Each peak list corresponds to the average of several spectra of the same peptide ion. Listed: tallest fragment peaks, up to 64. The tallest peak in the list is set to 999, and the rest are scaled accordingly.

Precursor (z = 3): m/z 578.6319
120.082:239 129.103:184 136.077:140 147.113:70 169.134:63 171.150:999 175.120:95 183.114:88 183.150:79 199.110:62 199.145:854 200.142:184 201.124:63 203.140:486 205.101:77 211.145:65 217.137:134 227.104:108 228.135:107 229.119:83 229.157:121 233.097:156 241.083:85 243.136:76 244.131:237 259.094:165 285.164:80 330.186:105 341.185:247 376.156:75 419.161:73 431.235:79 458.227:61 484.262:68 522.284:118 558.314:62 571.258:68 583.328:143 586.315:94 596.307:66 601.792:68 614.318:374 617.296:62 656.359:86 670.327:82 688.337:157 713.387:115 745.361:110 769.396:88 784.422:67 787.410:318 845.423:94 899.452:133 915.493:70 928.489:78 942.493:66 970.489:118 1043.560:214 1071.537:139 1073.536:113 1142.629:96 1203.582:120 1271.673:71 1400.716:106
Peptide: VVMTADAVKQVEEMLA
Confidence: 0.99
Calculated mass: 1732.8739 Da; Intensity explained: 53%; Bonds covered: 11 of 15; Source protein: Large ribosomal subunit protein uL4 (rplD, P60723); Residues: 186-201
Peak assignments:
120.082 239 ?
129.103 184 ?
136.077 140 ?
147.113 70 ?
169.134 63 ?
171.150 999 a2
175.120 95 ?
183.114 88 ?
183.150 79 ?
199.110 62 ?
199.145 854 b2
200.142 184 internal QV-CO
201.124 63 internal VE-CO
203.140 486 y2
205.101 77 internal MT-CO
211.145 65 ?
217.137 134 ?
227.104 108 ?
228.135 107 internal QV
229.119 83 internal VE
229.157 121 ?
233.097 156 internal MT
241.083 85 internal EE-H2O
243.136 76 ?
244.131 237 ?
259.094 165 internal EE
285.164 80 ?
330.186 105 b3
341.185 247 ?
376.156 75 ?
419.161 73 internal MTAD
431.235 79 b4
458.227 61 ?
484.262 68 b5-H2O
522.284 118 b10²⁺
558.314 62 ?
571.258 68 ?
583.328 143 ?
586.315 94 ?
596.307 66 ?
601.792 68 ?
614.318 374 ?
617.296 62 b6
656.359 86 ?
670.327 82 b7-H2O
688.337 157 b7
713.387 115 ?
745.361 110 ?
769.396 88 b8-H2O
784.422 67 ?
787.410 318 b8
845.423 94 ?
899.452 133 ?
915.493 70 ?
928.489 78 ?
942.493 66 ?
970.489 118 ?
1043.560 214 b10
1071.537 139 ?
1073.536 113 ?
1142.629 96 b11
1203.582 120 ?
1271.673 71 b12
1400.716 106 b13

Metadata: This sample is of Escherichia coli origin. Peptide fragmentation: HCD.